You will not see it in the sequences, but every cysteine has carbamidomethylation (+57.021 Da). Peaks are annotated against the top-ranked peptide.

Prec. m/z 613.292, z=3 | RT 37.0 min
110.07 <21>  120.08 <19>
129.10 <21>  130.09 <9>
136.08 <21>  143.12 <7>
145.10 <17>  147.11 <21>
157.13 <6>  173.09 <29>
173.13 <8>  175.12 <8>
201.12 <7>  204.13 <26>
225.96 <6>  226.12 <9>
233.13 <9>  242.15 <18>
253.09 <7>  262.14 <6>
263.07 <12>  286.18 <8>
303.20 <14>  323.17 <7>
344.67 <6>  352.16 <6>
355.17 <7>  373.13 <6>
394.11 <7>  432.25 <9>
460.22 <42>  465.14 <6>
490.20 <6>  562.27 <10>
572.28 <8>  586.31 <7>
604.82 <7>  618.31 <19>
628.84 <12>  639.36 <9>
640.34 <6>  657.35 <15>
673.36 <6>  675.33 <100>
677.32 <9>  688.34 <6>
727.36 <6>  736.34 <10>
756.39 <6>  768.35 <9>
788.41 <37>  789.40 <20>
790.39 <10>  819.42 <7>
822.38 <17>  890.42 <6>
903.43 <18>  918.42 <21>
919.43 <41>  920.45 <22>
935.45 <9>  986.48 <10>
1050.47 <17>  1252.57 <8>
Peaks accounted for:
147.11 → y1+ +K
204.13 → y2+ +G
303.20 → y3+ +V
432.25 → y4+ +E
618.31 → y6+ +GE
675.33 → y7+ +G
788.41 → y8+ +L
935.45 → y9+ +M[Oxidation]
1252.57 → y12+ +AMD
173.09 → b2+ +TA
286.18 → b3+ +I
586.31 → b6+ +QTA
657.35 → b7+ +A
903.43 → b9+ +MD
1050.47 → b10+ +M[Oxidation]
129.10 → y1-H2O+
130.09 → y1-NH3+
918.42 → y9-NH3+
986.48 → y10-CH4SO+
768.35 → y15-NH3++
639.36 → b7-H2O+
640.34 → b7-NH3+
145.10 → a2+
919.43 → precursor++
242.15 → internal IQ
263.07 → internal DM[Oxidation]
373.13 → internal GGEE
394.11 → internal MDM[Oxidation]
465.14 → internal AMDM[Oxidation]
Interpretation: TAIQTAAMDM[Oxidation]LGGEEVGK (confidence 0.98)
PTMs: oxidation on M10
Elemental formula: C75H128N20O29S2
Cleavages seen: 12 of 17
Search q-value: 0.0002
Precursor neutral mass: 1836.854 Da
Stretches of unproven order: T1-A2, Q4-A6, M8-D9, G13-E14

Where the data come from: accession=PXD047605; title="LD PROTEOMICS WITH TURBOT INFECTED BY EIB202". Sample from Scophthalmus maximus. The sample: material: liver lipid droplets; time: 48 hours post-injection; treatment: PBS injection (control). For digestion, trypsin was used. Instrument = Q Exactive HF; fragmentation = HCD.